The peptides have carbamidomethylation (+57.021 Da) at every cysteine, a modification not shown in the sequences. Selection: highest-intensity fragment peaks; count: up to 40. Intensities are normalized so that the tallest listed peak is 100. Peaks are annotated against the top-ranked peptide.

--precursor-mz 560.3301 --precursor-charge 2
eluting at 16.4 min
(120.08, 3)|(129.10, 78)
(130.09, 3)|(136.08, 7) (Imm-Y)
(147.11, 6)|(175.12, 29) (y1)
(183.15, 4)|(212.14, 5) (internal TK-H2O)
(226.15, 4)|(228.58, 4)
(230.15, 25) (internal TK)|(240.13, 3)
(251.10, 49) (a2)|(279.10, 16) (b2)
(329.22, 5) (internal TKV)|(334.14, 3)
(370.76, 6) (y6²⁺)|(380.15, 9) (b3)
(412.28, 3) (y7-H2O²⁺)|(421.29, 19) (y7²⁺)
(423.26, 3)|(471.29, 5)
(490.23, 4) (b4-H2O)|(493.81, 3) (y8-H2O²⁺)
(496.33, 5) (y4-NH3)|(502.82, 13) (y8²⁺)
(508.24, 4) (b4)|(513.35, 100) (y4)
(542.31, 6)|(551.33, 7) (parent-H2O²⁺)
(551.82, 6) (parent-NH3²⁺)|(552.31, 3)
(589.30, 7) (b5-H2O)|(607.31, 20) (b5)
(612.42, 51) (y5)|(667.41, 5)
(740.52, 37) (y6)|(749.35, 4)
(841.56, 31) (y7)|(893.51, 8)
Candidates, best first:
1. DYTKVPIKR 99%
Modified residues: none; Monoisotopic mass: 1118.6448 Da; Precursor error: +0.8 ppm; Bonds covered: 6 of 8; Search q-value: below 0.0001; Protein match: Melanoma-associated antigen D1 (MAGED1, Q9Y5V3); Observed mass: 1118.646 Da; Stretches of unproven order: P6-K8

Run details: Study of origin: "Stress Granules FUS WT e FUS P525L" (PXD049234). Biological source: Homo sapiens. Conditions of this sample: material: stress granule immunoprecipitate; genotype: FUS P525L; treatment: anti-GFP pull-down (GFP-G3BP1); stress: sodium arsenite 0.5 mM. The protease used was trypsin. Mass spectrometer: Orbitrap Exploris 480. Fragmentation method: HCD.